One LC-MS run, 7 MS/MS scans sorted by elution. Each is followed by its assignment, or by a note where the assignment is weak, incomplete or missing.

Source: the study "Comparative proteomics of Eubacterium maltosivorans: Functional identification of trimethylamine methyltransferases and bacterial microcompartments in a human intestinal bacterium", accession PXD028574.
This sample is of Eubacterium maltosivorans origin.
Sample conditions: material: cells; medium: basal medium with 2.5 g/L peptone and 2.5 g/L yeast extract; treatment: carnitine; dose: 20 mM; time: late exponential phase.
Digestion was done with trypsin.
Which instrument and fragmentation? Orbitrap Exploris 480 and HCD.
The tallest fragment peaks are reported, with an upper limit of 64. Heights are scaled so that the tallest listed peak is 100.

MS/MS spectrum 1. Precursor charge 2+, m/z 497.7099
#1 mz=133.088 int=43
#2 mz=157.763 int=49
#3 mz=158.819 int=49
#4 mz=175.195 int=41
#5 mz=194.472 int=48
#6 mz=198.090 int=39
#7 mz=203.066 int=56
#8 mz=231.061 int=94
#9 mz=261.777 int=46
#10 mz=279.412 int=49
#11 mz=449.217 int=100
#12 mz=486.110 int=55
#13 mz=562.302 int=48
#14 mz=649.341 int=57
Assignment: DDDSIGC[Propionamide]AK (likely)
Fragment annotation: 449.217 is y4 | 562.302 is y5 | 649.341 is y6 | 231.061 is b2 | 203.066 is a2

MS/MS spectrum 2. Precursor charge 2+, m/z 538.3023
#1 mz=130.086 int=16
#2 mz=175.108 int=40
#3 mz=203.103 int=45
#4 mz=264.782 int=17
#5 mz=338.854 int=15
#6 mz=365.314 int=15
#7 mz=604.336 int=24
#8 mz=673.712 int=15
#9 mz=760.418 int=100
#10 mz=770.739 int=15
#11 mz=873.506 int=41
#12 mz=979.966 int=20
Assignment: TTIGVADALSK (very likely)
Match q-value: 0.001
From protein: Formate--tetrahydrofolate ligase (fhs, A0A4P9C900)
Protein positions: 75-85
Cleavage: one end was not made by the enzyme
Fragment annotation: 604.336 is y6 | 760.418 is y8 | 873.506 is y9 | 203.103 is b2 | 130.086 is y1-NH3 | 175.108 is a2

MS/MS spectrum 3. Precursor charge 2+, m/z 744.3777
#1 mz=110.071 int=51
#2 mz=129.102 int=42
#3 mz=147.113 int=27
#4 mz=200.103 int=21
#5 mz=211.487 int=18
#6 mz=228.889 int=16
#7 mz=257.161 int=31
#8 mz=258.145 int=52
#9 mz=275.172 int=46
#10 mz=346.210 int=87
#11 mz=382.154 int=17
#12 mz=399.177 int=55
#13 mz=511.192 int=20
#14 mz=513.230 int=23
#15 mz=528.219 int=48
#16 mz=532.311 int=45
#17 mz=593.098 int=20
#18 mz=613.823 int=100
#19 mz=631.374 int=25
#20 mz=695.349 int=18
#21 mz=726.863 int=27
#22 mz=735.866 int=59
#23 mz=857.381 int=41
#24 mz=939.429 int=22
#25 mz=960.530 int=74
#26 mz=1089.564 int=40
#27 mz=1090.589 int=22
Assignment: FNHESEIVSVAQK (near certain)
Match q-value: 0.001
From protein: Glycerol kinase (glpK, A0A4P9C9B7)
Protein positions: 21-33
Cleavage: one end was not made by the enzyme
Fragment annotation: 147.113 is y1 | 275.172 is y2 | 346.210 is y3 | 532.311 is y5 | 631.374 is y6 | 960.530 is y9 | 1089.564 is y10 | 613.823 is y11^2+ | 399.177 is b3 | 528.219 is b4 | 857.381 is b7 | 129.102 is y1-H2O | 257.161 is y2-H2O | 258.145 is y2-NH3 | 382.154 is b3-NH3 | 511.192 is b4-NH3 | 939.429 is b8-NH3 | 513.230 is b9-H2O^2+ | 735.866 is precursor-NH3^2+ | 200.103 is internal AQ | 110.071 is imm(H)

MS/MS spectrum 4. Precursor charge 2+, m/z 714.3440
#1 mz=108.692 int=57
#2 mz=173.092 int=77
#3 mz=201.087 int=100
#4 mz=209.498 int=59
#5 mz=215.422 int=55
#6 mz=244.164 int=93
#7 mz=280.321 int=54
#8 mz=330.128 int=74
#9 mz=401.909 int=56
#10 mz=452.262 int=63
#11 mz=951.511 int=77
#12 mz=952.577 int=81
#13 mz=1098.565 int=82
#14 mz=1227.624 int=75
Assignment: AEEFEEQIAHPK (likely)
Fragment annotation: 244.164 is y2 | 452.262 is y4 | 1098.565 is y9 | 1227.624 is y10 | 201.087 is b2 | 330.128 is b3 | 173.092 is a2

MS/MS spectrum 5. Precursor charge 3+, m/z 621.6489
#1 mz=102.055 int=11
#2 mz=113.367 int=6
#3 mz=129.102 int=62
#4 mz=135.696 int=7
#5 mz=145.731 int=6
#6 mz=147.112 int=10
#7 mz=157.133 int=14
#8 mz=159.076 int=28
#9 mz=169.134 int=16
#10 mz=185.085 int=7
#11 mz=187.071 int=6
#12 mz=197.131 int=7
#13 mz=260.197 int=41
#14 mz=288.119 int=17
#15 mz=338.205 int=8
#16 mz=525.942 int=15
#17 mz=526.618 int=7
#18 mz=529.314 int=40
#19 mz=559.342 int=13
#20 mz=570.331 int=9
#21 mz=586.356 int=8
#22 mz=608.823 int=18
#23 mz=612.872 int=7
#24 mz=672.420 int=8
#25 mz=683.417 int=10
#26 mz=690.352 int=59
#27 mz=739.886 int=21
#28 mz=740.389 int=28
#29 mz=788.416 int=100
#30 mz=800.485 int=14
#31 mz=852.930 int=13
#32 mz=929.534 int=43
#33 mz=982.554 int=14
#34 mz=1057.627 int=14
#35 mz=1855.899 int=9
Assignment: TGEPVYNAIVWQC[Propionamide]RR (long shot)
Fragment annotation: 608.823 is y9^2+ | 690.352 is y10^2+ | 739.886 is y11^2+ | 788.416 is y12^2+ | 525.942 is y12^3+ | 852.930 is y13^2+ | 159.076 is b2 | 288.119 is b3 | 102.055 is imm(E) | 740.389 is y11^2+ isotope

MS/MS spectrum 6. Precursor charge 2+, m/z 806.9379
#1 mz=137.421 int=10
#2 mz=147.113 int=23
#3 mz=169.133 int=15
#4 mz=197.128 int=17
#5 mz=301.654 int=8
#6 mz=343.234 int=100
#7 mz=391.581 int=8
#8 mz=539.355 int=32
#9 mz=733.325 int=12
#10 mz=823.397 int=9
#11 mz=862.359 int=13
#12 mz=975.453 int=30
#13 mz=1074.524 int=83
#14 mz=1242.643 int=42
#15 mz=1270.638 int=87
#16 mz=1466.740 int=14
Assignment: AAGRFDDEIVPVPVK (very likely)
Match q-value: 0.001
From protein: Acetyl-CoA acetyltransferase (CPZ25_015195, A0A4V1GMA6)
Protein positions: 192-206
Cleavage: one end was not made by the enzyme
Fragment annotation: 147.113 is y1 | 343.234 is y3 | 539.355 is y5 | 733.325 is b7 | 862.359 is b8 | 975.453 is b9 | 1074.524 is b10 | 1270.638 is b12 | 1242.643 is a12 | 169.133 is internal VP-CO | 197.128 is internal VP

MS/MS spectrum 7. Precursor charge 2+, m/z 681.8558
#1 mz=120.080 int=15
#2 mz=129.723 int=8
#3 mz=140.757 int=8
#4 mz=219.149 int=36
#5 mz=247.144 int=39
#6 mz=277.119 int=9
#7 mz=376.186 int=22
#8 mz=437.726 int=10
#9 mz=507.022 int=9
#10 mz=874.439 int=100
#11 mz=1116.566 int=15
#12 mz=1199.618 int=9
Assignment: VFELPDNIRPY (likely)
Fragment annotation: 874.439 is y7 | 437.726 is y7^2+ | 1116.566 is y9 | 247.144 is b2 | 376.186 is b3 | 219.149 is a2 | 277.119 is internal FE | 120.080 is imm(F)